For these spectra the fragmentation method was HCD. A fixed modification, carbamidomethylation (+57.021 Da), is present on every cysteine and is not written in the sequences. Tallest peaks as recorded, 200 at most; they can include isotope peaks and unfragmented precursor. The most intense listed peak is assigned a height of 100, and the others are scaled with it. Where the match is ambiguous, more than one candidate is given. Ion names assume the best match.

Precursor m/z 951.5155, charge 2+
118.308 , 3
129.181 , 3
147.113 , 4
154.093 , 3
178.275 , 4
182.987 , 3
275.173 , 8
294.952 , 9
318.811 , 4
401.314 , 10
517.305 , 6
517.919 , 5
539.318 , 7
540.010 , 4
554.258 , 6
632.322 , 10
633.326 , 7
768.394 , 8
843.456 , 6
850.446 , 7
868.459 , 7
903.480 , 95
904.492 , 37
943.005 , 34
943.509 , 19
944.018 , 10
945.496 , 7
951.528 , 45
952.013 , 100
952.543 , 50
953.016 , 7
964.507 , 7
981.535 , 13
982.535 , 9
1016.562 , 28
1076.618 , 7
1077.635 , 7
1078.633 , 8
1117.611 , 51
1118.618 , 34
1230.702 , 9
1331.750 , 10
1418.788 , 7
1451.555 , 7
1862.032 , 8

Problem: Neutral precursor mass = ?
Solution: With 1.00728 as the proton mass, (m/z − 1.00728) × 2 = 1901.016 Da.

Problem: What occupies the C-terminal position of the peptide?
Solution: Lysine, written K.

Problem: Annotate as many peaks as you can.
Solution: [(147.113, "y_1 +K"), (275.173, "y_2 +Q"), (517.305, "y_4 +EI"), (632.322, "y_5 +D"), (903.480, "y_8 +GTI"), (1016.562, "y_9 +I"), (1117.611, "y_10 +T"), (1230.702, "y_11 +L"), (1331.750, "y_12 +T"), (1418.788, "y_13 +S"), (850.446, "y_16-H2O(2+)"), (554.258, "b_6-NH3"), (768.394, "b_8-NH3"), (868.459, "b_9-H2O"), (981.535, "b_10-H2O"), (943.005, "parent-NH3(2+)"), (633.326, "y_5 isotope"), (943.509, "parent-NH3(2+) isotope"), (944.018, "parent-NH3(2+) 2nd isotope"), (982.535, "b_10-H2O isotope"), (1118.618, "y_10 isotope")]

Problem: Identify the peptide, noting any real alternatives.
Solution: ALANNSTLTIGTIDEIQK
Confidence: 0.99

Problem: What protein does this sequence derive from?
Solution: DNA damage-binding protein 1 (DDB1, Q16531), residues 692 to 709.

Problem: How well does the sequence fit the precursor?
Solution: Compared with the calculated m/z (951.5126), the error amounts to +3.1 ppm.

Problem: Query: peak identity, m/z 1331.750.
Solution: m/z: 1331.750 | Ion: y_12 | Description: the last 12 residues (TLTIGTIDEIQK), charge 1+

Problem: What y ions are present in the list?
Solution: y1, y2, y4, y5, y8, y9, y10, y11, y12 and y13.